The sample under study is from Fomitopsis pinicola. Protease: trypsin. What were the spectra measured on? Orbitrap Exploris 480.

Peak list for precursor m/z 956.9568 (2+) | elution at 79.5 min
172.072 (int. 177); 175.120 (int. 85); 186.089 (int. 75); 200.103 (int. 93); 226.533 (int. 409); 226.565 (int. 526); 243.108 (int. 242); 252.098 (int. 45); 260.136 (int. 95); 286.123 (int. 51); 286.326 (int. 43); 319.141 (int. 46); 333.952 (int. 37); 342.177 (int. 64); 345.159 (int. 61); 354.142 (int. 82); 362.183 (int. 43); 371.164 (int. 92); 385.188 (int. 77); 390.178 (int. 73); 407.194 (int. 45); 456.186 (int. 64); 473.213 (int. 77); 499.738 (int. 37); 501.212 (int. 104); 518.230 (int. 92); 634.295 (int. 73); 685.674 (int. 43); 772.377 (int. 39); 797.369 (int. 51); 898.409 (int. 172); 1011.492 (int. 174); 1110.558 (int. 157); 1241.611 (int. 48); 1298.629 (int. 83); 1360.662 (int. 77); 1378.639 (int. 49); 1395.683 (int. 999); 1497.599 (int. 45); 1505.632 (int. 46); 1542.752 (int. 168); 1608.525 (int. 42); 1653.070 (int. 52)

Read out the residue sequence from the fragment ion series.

Since the precursor at m/z 956.9568 has charge 2+, its neutral mass is 1911.899 Da.

y series, reading in from the C-terminus, initial value water plus a proton (19.018):
y1 175.120: +156.102 = R
y ion 634.295: +459.175 = a gap that this step does not resolve
y ion 797.369: +163.074 = Y
y ion 898.409: +101.040 = T
y ion 1011.492: +113.083 = L/I
y ion 1110.558: +99.066 = V
y ion 1241.611: +131.053 = M
y ion 1298.629: +57.018 = G
y ion 1395.683: +97.054 = P
y ion 1542.752: +147.069 = F
Delta mass, final y ion to intact peptide (MH+): 370.15 = a gap that this step does not resolve

b-ion ladder, read starting at the N-terminus, from a single proton (1.007):
b2 172.072: +171.065 = a gap (could be G + N, in either order)
b3 243.108: +71.036 = A
b4 371.164: +128.056 = Q
b5 518.230: +147.066 = F

Sequence with mass gaps: <gap 171.065>AQFPGMVLTY<gap 459.175>R. L is written for L/I.

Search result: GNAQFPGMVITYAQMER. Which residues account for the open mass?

The gap of 171.065 is GN, calculated 171.064.
The gap of 459.175 is AQME, calculated 459.179.
Calculated mass 1911.897 Da; observed 1911.899 Da.

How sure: confident
Peak identities: 172.072: b2+, 175.120: y1+, 186.089: int NA, 200.103: int AQ, 243.108: b3+, 286.123: int PGM, 354.142: b4-NH3+, 371.164: b4+, 385.188: int PGMV, 501.212: b5-NH3+, 518.230: b5+, 634.295: y5+, 797.369: y6+, 898.409: y7+, 1011.492: y8+, 1110.558: y9+, 1241.611: y10+, 1298.629: y11+, 1378.639: y12-NH3+, 1395.683: y12+, 1542.752: y13+